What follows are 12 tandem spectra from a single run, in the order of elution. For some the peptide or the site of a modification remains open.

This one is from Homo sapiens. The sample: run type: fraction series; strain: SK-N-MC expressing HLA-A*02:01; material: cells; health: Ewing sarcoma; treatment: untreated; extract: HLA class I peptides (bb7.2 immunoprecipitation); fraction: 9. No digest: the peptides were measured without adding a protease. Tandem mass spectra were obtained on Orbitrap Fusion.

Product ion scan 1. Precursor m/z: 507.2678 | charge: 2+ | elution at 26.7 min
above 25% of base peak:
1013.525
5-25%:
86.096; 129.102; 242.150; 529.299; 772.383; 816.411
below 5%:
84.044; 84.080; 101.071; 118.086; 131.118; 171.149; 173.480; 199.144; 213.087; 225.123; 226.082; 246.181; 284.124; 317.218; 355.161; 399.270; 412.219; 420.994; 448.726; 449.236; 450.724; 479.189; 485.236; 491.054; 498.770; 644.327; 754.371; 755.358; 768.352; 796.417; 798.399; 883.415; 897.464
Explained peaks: {"y1 +V": 118.086, "y2 +K": 246.181, "y3 +A": 317.218, "y5 +PD": 529.299, "y6 +D": 644.327, "y7 +Q": 772.383, "y8^2+ +Q": 450.724, "b2 +LQ": 242.150, "b4 +QD": 485.236, "b7 +PDA": 768.352, "b8^2+ +K": 448.726, "y7-18": 754.371, "y7-17": 755.358, "y8-17": 883.415, "b2-17": 225.123, "p": 1013.525, "int. PDA": 284.124, "int. PDAK": 412.219, "imm Q-17": 84.044, "imm K-17": 84.080, "imm L/I": 86.096, "imm Q": 101.071}
Putative IDs:
1) LQQDPDAKV: 99%
PTMs: none
Elemental formula: C43H72N12O16
Monoisotopic mass: 1012.5189 Da
Neutral mass: 1012.521 Da
Order not shown by the fragments: P5-D6

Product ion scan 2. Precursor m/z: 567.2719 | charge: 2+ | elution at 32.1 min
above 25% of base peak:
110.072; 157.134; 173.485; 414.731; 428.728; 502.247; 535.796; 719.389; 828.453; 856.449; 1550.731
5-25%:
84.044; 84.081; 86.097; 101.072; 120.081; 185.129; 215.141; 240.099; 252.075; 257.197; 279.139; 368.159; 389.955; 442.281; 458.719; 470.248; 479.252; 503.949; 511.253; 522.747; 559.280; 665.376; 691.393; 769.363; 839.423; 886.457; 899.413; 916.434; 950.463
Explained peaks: {"b6": 769.363, "b7 +F": 916.434, "b2-17": 240.099, "b3-17": 368.159, "b7-17": 899.413, "a1": 101.072, "imm Q-17": 84.044, "imm F": 120.081}
Putative IDs:
1) QQQQQQFQA: 90%
PTMs: none
Elemental formula: C47H72N16O17
Monoisotopic mass: 1132.5261 Da
Neutral mass: 1132.529 Da
Order not shown by the fragments: Q8-A9

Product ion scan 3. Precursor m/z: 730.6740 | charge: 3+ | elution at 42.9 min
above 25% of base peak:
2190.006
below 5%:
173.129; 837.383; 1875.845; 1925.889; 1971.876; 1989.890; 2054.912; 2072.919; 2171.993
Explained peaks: {"y7": 837.383, "y16": 1875.845, "y17 +N": 1989.890, "b17": 1971.876, "b18 +T": 2072.919, "y17-64": 1925.889, "b18-18": 2054.912, "a2": 173.129, "p": 2190.006}
Putative IDs:
1) SLNSVVHKEDDEPKM[+15.9949]MDTV: 50%
2) SLNSVVHKEDDEPKMM[+15.9949]DTV: 40%
The doubt is over which residue is modified.
Neutral mass: 2189.000 Da

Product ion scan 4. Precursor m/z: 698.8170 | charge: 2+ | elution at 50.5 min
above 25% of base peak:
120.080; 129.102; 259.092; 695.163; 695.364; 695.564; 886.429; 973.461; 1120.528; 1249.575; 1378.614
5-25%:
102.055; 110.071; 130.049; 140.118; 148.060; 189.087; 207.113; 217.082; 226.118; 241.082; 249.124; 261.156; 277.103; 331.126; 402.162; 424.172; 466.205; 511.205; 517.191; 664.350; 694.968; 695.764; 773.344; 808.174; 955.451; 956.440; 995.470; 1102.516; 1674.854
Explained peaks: {"y1 +E": 148.060, "y2 +E": 277.103, "y3 +F": 424.172, "y4 +S": 511.205, "y8": 995.470, "b2 +DT": 217.082, "b3 +N": 331.126, "b4 +A": 402.162, "b5 +D": 517.191, "b7 +KQ": 773.344, "b8 +L": 886.429, "b9 +S": 973.461, "b10 +F": 1120.528, "b11 +E": 1249.575, "y1-18": 130.049, "y2-18": 259.092, "b9-18": 955.451, "b9-17": 956.440, "b10-18": 1102.516, "a2": 189.087, "imm E": 102.055, "imm F": 120.080}
Putative IDs:
1) DTNADKQLSFEE: 99%
PTMs: none
Elemental formula: C58H89N15O25
Monoisotopic mass: 1395.6154 Da
Neutral mass: 1395.619 Da
Order not shown by the fragments: D1-T2, K6-Q7

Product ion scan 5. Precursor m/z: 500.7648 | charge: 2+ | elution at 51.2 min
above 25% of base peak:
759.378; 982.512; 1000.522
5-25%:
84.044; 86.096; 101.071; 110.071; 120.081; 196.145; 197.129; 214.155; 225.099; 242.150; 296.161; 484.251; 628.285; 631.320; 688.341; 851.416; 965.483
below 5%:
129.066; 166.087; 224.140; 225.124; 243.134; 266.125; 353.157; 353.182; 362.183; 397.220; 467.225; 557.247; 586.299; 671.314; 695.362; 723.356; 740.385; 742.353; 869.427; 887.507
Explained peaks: {"y3 +HQI": 397.220, "y4 +S": 484.251, "y5 +F": 631.320, "y6 +G": 688.341, "y7 +A": 759.378, "b2 +QL": 242.150, "b8": 869.427, "y2-17": 243.134, "y4-17": 467.225, "y6-17": 671.314, "y7-17": 742.353, "b2-18": 224.140, "b2-17": 225.124, "b3-17": 296.161, "b4-17": 353.182, "b6-18": 586.299, "b7-18": 723.356, "b7-18^2+": 362.183, "b8-18": 851.416, "a1": 101.071, "a2": 214.155, "p": 1000.522, "int. AG": 129.066, "int. SH": 225.099, "int. HQ": 266.125, "int. SHQ": 353.157, "imm Q-17": 84.044, "imm L/I": 86.096, "imm H": 110.071, "imm F": 120.081}
Putative IDs:
1) QLAGFSHQI: 99%
PTMs: none
Elemental formula: C45H69N13O13
Monoisotopic mass: 999.5138 Da
Neutral mass: 999.515 Da
Order not shown by the fragments: Q1-L2, H7-Q8

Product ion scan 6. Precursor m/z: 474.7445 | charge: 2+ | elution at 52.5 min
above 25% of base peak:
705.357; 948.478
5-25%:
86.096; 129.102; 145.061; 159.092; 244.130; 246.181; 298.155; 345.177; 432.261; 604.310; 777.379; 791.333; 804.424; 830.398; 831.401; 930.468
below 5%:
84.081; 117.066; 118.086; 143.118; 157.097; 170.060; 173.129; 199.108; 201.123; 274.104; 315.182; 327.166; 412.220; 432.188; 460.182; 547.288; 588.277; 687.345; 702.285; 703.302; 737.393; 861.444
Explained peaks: {"y1 +V": 118.086, "y2 +K": 246.181, "y3 +W": 432.261, "y4 +D": 547.288, "y5 +G": 604.310, "y6 +T": 705.357, "y7 +V": 804.424, "y8 +G": 861.444, "b2 +SG": 145.061, "b3 +V": 244.130, "b4 +T": 345.177, "b7 +GDW": 703.302, "b8 +K": 831.401, "y6-18": 687.345, "b4-18": 327.166, "a2": 117.066, "p": 948.478, "int. GV-28": 129.102, "int. GV": 157.097, "int. VT-28": 173.129, "int. VT": 201.123, "int. TGD": 274.104, "int. WK": 315.182, "int. TGDW": 460.182, "imm K-17": 84.081, "imm W": 159.092}
Putative IDs:
1) SGVTGDWKV: 99%
PTMs: none
Elemental formula: C42H65N11O14
Monoisotopic mass: 947.4712 Da
Neutral mass: 947.474 Da
Order not shown by the fragments: none

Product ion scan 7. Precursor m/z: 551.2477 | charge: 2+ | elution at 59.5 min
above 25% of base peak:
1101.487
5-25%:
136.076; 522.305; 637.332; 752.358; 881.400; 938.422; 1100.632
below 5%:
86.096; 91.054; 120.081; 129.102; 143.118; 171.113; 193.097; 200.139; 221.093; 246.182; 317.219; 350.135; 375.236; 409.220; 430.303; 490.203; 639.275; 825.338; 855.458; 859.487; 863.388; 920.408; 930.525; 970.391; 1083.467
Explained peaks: {"y3 +SRL": 375.236, "y4 +F": 522.305, "y5 +D": 637.332, "y6 +D": 752.358, "y7 +E": 881.400, "y8 +G": 938.422, "b2 +YG": 221.093, "b3 +E": 350.135, "b8": 970.391, "y7-18": 863.388, "y8-18": 920.408, "a2": 193.097, "p": 1101.487, "imm L/I": 86.096, "imm F": 120.081, "imm Y": 136.076}
Putative IDs:
1) YGEDDFSRL: 99%
PTMs: none
Elemental formula: C48H68N12O18
Monoisotopic mass: 1100.4775 Da
Neutral mass: 1100.481 Da
Order not shown by the fragments: S7-R8
Probably co-isolated: GLADNTVIAKV [z=2] - b2 171.113, y2 246.182, y3 317.219, y4 430.303, b9 855.458, y8 859.487, y9 930.525

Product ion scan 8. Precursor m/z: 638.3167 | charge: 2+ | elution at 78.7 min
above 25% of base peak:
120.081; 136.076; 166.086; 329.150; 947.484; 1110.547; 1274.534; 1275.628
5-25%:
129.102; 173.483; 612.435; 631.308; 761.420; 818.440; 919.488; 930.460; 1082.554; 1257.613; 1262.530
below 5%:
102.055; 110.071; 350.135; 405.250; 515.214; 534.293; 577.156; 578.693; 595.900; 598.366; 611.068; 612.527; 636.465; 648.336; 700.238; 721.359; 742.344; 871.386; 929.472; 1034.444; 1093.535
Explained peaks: {"y1 +F": 166.086, "y2 +Y": 329.150, "y4 +GE": 515.214, "y6 +NL": 742.344, "y7 +E": 871.386, "y8 +Y": 1034.444, "b3 +KLY": 405.250, "b4 +E": 534.293, "b5 +N": 648.336, "b6 +L": 761.420, "b7 +G": 818.440, "b8 +E": 947.484, "b9 +Y": 1110.547, "b5-17": 631.308, "b8-18": 929.472, "b8-17": 930.460, "a8": 919.488, "a9": 1082.554, "p": 1275.628, "int. GEY": 350.135, "imm E": 102.055, "imm F": 120.081, "imm Y": 136.076}
Putative IDs:
1) KLYENLGEYF: 99%
PTMs: none
Elemental formula: C61H86N12O18
Monoisotopic mass: 1274.6183 Da
Neutral mass: 1274.619 Da
Order not shown by the fragments: K1-L2

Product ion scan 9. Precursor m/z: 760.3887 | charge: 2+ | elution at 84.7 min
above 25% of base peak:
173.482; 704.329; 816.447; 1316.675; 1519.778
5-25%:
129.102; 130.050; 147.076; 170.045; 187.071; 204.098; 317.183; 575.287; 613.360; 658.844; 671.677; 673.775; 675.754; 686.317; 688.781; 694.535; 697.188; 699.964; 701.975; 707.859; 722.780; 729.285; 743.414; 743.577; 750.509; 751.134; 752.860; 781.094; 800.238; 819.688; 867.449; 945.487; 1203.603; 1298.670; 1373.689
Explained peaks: {"y1 +Q": 147.076, "y2 +G": 204.098, "y3 +L": 317.183, "y8": 816.447, "y9 +E": 945.487, "b6": 575.287, "b7 +E": 704.329, "b12": 1203.603, "b13 +L": 1316.675, "b14 +G": 1373.689, "y1-17": 130.050, "y2-17": 187.071, "b7-18": 686.317, "b13-18": 1298.670, "p": 1519.778, "int. PTTSLL": 613.360}
Putative IDs:
1) GLM[+15.9949]GSLEPTTSLLGQ: 90%
PTMs: oxidation on M3
Elemental formula: C64H110N16O24S
Monoisotopic mass: 1518.7600 Da
Neutral mass: 1518.763 Da
Order not shown by the fragments: G1-L6, P8-L12

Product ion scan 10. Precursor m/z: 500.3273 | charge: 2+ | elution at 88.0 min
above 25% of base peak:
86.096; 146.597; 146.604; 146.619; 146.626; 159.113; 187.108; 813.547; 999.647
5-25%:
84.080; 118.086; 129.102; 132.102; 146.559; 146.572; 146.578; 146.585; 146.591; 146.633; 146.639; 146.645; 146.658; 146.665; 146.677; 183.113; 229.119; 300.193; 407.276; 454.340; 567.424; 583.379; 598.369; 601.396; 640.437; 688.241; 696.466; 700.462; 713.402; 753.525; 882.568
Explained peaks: {"y1 +V": 118.086, "y5": 601.396, "y6 +V": 700.462, "y7 +L": 813.547, "y7^2+": 407.276, "b2 +SV": 187.108, "b3 +L": 300.193, "b6 +VKL": 640.437, "b7 +L": 753.525, "b8 +E": 882.568, "y2-18": 229.119, "y5-18": 583.379, "a2": 159.113, "p": 999.647, "int. LVKL": 454.340, "imm K-17": 84.080, "imm L/I": 86.096}
Putative IDs:
1) SVLVKLLEV: 99%
PTMs: none
Elemental formula: C47H86N10O13
Monoisotopic mass: 998.6376 Da
Neutral mass: 998.640 Da
Order not shown by the fragments: S1-V2, K5-L6

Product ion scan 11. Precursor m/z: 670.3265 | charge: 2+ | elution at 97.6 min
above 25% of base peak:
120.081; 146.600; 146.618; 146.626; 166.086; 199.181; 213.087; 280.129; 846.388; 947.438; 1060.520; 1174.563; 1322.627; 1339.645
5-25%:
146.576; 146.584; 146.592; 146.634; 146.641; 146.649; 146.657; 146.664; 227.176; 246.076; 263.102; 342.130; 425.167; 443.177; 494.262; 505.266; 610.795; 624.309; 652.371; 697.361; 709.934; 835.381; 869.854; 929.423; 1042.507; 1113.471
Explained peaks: {"y1 +F": 166.086, "y2 +N": 280.129, "y4 +TL": 494.262, "y7 +PDE": 835.381, "y9 +YD": 1113.471, "b2 +IL": 227.176, "b4 +YD": 505.266, "b7 +PDE": 846.388, "b8 +T": 947.438, "b9 +L": 1060.520, "b10 +N": 1174.563, "y2-17": 263.102, "b8-18": 929.423, "b9-18": 1042.507, "a2": 199.181, "p": 1339.645, "int. DP": 213.087, "int. PDE": 342.130, "int. PDET": 443.177, "imm F": 120.081}
Putative IDs:
1) ILYDPDETLNF: 99%
PTMs: none
Elemental formula: C62H90N12O21
Monoisotopic mass: 1338.6343 Da
Neutral mass: 1338.638 Da
Order not shown by the fragments: Y3-D4, P5-E7

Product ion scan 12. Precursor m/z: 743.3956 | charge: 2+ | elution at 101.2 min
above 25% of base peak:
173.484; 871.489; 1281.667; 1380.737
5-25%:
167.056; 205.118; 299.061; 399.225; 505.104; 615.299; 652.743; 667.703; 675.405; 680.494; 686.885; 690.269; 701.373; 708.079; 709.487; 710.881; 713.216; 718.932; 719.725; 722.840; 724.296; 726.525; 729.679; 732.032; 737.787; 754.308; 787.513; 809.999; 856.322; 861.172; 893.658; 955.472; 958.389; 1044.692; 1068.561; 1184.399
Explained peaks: {"y2 +VS": 205.118, "y9": 871.489, "b4": 399.225, "b6 +SE": 615.299, "b10": 955.472, "b11 +L": 1068.561, "b13 +NV": 1281.667, "b14 +V": 1380.737}
Putative IDs:
1) GLLDSEPGSVLNVVS: 90%
PTMs: none
Elemental formula: C64H108N16O24
Monoisotopic mass: 1484.7722 Da
Neutral mass: 1484.777 Da
Order not shown by the fragments: G1-D4, S5-E6, P7-V10, N12-V13